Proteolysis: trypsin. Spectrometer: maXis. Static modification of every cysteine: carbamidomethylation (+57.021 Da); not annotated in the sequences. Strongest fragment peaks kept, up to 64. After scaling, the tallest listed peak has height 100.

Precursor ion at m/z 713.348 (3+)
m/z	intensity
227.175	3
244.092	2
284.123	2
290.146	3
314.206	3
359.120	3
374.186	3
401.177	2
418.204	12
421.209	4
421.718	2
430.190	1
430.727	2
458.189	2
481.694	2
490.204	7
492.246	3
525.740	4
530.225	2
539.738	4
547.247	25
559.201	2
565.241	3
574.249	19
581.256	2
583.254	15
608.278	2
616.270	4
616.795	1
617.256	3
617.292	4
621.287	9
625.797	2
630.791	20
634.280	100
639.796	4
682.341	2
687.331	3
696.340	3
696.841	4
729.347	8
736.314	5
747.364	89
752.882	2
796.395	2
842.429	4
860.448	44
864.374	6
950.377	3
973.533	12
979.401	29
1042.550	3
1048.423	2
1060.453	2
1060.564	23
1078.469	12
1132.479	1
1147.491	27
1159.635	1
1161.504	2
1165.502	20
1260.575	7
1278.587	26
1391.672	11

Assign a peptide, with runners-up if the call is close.
KYEAEDQDVSLLLSEQDR
Match confidence: 99%
Other possibilities: n/a

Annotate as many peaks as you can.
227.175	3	LL internal
244.092	2	DQ internal
284.123	2	unassigned
290.146	3	y2
314.206	3	SLL internal
359.120	3	DQD internal
374.186	3	y6++
401.177	2	y3-NH3
418.204	12	y3
421.209	4	b3
421.718	2	y7-H2O++
430.190	1	QDVS internal
430.727	2	y7++
458.189	2	DQDV internal
481.694	2	b8-NH3++
490.204	7	b8++
492.246	3	b4
525.740	4	unassigned
530.225	2	y4-NH3
539.738	4	b9++
547.247	25	y4
559.201	2	unassigned
565.241	3	unassigned
574.249	19	b10-H2O++
581.256	2	unassigned
583.254	15	b10++
608.278	2	unassigned
616.270	4	y5-H2O
616.795	1	unassigned
617.256	3	y5-NH3
617.292	4	unassigned
621.287	9	b5
625.797	2	unassigned
630.791	20	b11-H2O++
634.280	100	y5
639.796	4	b11++
682.341	2	unassigned
687.331	3	b12-H2O++
696.340	3	b12++
696.841	4	b12++ isotope
729.347	8	y6-H2O
736.314	5	b6
747.364	89	y6
752.882	2	b13++
796.395	2	b14++
842.429	4	y7-H2O
860.448	44	y7
864.374	6	b7
950.377	3	unassigned
973.533	12	y8
979.401	29	b8
1042.550	3	y9-H2O
1048.423	2	unassigned
1060.453	2	b9-H2O
1060.564	23	y9
1078.469	12	b9
1132.479	1	unassigned
1147.491	27	b10-H2O
1159.635	1	y10
1161.504	2	unassigned
1165.502	20	b10
1260.575	7	b11-H2O
1278.587	26	b11
1391.672	11	b12

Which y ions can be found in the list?
y2, y3, y4, y5, y6, y7, y8, y9 and y10.